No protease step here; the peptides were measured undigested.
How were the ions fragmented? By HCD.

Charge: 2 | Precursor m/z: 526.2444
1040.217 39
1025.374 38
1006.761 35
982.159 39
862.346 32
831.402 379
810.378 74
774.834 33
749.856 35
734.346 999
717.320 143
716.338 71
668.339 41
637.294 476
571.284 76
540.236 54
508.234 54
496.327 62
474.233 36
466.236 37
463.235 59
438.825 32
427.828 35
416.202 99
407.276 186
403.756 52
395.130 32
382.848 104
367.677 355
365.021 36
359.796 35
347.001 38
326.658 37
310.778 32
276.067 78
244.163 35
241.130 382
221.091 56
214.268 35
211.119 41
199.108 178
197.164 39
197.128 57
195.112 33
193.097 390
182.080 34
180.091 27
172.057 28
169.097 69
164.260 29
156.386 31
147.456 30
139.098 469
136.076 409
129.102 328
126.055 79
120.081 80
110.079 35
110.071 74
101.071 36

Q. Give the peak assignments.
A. 136.076 (imm Y), 182.080 (y(1)), 193.097 (a(2)), 195.112 (PP internal), 221.091 (b(2)), 367.677 (y(6)++), 416.202 (y(7)++), 466.236 (PPRD internal), 540.236 (y(4)), 637.294 (y(5)), 668.339 (b(6)), 716.338 (y(6)-H2O), 717.320 (y(6)-NH3), 734.346 (y(6)), 831.402 (y(7))

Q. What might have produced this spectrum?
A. GYPPPRDSY (secure, 99%)

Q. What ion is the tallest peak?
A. The ion y(6) gives the peak at m/z 734.346; it corresponds to the last 6 residues (PPRDSY), charge 1+.